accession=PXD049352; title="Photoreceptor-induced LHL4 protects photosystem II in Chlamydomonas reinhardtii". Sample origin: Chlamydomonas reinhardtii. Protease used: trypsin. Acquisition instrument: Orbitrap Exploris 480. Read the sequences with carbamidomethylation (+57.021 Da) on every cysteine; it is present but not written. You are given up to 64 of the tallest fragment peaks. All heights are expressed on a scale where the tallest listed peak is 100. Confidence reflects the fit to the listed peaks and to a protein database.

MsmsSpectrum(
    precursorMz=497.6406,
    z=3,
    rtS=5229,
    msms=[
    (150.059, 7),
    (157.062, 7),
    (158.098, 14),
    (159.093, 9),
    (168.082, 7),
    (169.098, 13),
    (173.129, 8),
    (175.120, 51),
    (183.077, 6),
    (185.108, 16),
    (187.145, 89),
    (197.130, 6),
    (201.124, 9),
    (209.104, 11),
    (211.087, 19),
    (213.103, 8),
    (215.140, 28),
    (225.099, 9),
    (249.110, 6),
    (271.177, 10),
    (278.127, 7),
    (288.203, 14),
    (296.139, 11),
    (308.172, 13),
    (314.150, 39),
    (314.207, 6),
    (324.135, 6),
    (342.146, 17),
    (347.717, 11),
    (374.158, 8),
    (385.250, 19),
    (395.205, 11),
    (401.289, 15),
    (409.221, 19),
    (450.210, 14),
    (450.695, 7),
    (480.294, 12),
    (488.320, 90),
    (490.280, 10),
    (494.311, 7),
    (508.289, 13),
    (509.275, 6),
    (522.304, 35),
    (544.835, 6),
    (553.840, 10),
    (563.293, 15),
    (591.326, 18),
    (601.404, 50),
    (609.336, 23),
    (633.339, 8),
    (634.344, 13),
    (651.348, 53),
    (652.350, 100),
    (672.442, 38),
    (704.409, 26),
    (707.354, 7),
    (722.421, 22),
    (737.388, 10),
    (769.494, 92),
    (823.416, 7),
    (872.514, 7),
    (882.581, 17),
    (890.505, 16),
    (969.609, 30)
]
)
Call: TLVAHSLPALSLLR (prob. 99%)
Calculated monoisotopic mass: 1489.8980 Da
Error: +1.3 ppm
Matched intensity: 61%
From protein: Uncharacterized protein (CHLRE_13g588700v5, A8HUZ6)
Organism: Chlamydomonas reinhardtii
Stretches of unproven order: T1-L2
Peaks accounted for: 169.098 PA internal, 173.129 SL-CO internal, 175.120 y1, 187.145 a2, 197.130 b2-H2O, 201.124 SL internal, 209.104 AH internal, 215.140 b2, 225.099 HS internal, 271.177 y2-NH3, 288.203 y2, 308.172 VAH internal, 314.207 b3, 395.205 VAHS internal, 401.289 y3, 409.221 AHSL internal, 488.320 y4, 494.311 a5, 522.304 b5, 544.835 y10-H2O++, 553.840 y10++, 591.326 b6-H2O, 601.404 y5, 609.336 b6, 672.442 y6, 704.409 b7-H2O, 722.421 b7, 769.494 y7, 882.581 y8, 890.505 b9, 969.609 y9